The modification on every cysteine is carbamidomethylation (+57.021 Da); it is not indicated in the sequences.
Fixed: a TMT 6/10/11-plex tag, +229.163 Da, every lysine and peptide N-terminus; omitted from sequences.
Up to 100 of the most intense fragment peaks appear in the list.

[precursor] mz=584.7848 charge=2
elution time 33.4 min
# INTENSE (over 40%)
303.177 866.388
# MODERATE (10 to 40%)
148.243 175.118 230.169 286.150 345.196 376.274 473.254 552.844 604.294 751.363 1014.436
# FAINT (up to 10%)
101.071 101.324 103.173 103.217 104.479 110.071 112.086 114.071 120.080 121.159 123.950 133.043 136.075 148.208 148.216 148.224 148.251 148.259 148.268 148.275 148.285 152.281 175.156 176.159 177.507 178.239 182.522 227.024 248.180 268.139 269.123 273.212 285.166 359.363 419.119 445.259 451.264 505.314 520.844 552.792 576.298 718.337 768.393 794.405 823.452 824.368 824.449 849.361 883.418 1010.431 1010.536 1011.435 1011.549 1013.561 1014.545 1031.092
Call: DQMFDQR
Reliability: 95%
Next best: nothing close
Theoretical neutral mass: 1167.5545 Da
Precursor mass error: +0.4 ppm
Backbone bonds with an ion: 6 of 6
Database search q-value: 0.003
Organism: Felis catus
Residues whose order the peaks leave open: none
Peak assignments:
- y1, 175.118
- y2, 303.177
- y6, 824.368
- b1, 345.196
- b2, 473.254
- b3, 604.294
- b4, 751.363
- b5, 866.388
- y2-H2O, 285.166
- y2-NH3, 286.150
- b5-NH3, 849.361
- a2, 445.259
- a3, 576.298
- immonium Q, 101.071
- immonium R-NH3, 112.086
- immonium F, 120.080
- intact tag, 230.169

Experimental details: Organism of origin: Felis catus. Recorded for this sample: material: kidney cortex. Digest: trypsin. Note that the instrument was Orbitrap Fusion Lumos.